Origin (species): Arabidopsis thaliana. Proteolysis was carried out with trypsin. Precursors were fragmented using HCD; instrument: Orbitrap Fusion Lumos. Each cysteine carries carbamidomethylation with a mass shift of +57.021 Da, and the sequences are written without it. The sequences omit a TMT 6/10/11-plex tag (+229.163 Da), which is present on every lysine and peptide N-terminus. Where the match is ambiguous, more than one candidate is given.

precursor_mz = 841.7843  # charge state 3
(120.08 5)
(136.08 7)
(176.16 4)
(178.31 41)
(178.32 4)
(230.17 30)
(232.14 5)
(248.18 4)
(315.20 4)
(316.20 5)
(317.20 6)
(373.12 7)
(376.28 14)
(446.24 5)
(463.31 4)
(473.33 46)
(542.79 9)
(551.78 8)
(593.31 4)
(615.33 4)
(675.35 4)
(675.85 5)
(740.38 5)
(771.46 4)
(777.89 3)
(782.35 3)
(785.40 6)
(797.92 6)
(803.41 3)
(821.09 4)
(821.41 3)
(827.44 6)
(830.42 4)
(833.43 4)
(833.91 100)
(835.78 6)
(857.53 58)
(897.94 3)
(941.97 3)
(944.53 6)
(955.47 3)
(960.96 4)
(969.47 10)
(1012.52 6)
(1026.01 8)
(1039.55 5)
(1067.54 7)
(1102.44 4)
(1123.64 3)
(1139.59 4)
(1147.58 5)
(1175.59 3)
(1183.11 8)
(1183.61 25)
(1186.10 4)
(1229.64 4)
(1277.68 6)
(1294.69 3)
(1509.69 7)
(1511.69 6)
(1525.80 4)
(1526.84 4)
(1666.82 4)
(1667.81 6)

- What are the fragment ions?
  376.28 -> y1 +K | 473.33 -> y2 +P | 857.53 -> y6 | 1229.64 -> y9 +PCD | 615.33 -> y9 2+ | 1039.55 -> y16 2+ | 317.20 -> b1 +S | 446.24 -> b2 +E | 593.31 -> b3 +F | 740.38 -> b4 +F | 542.79 -> b7 2+ +STR | 1294.69 -> b9 +PL | 1666.82 -> b12 +PCD | 833.91 -> b12 2+ | 969.47 -> b15 2+ +PSS | 1026.01 -> b16 2+ +L | 1067.54 -> b7-NH3 | 1277.68 -> b9-NH3 | 960.96 -> b15-NH3 2+ | 835.78 -> prec-H2O 3+ | 373.12 -> internal PCD | 120.08 -> immonium F | 230.17 -> whole tag | 1667.81 -> b12 M+1

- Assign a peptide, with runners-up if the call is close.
    SEFFSTRPLPCDPSSLPK, firm

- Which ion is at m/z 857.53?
  The signal at m/z 857.53 corresponds to y6, namely the last 6 residues (PSSLPK), charge 1+.